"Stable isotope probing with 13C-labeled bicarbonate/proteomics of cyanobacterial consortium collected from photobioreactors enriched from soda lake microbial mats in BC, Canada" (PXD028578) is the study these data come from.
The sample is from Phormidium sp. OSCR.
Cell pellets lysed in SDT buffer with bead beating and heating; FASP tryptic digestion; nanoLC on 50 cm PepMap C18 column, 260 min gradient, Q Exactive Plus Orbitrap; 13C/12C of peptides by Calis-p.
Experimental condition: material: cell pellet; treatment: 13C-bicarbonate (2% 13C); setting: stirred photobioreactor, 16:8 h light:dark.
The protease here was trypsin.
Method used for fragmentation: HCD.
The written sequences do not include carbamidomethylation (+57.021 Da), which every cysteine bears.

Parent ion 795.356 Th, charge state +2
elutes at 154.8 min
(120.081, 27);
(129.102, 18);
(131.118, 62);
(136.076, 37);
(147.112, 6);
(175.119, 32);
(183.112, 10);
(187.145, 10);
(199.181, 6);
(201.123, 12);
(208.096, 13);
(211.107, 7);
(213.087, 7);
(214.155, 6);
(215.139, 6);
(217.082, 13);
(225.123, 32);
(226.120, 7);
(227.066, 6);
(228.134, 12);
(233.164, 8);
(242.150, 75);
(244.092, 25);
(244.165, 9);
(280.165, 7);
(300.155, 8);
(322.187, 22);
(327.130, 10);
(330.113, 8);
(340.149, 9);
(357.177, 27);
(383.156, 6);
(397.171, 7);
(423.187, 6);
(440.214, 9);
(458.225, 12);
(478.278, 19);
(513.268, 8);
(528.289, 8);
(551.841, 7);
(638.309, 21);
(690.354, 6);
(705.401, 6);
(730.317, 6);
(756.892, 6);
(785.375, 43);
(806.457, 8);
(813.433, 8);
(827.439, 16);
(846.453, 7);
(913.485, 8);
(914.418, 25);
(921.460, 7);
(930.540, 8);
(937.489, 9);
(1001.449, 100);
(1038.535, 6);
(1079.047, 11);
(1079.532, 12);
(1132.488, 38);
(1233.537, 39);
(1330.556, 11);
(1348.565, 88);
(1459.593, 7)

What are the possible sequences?
1. LQDTMSEFCGVFR (confident)

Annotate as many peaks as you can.
imm F = 120.08, y1 = 175.12, a2 = 214.16, DT internal = 217.08, b2-NH3 = 225.12, b2 = 242.15, QD internal = 244.09, y2 = 322.19, b3-NH3 = 340.15, b3 = 357.18, b4-H2O = 440.21, b4 = 458.23, y4 = 478.28, y5 = 638.31, y6 = 785.38, y7 = 914.42, y8 = 1001.45, y9 = 1132.49, y10 = 1233.54, y11-H2O = 1330.56, y11 = 1348.57, y12-NH3 = 1459.59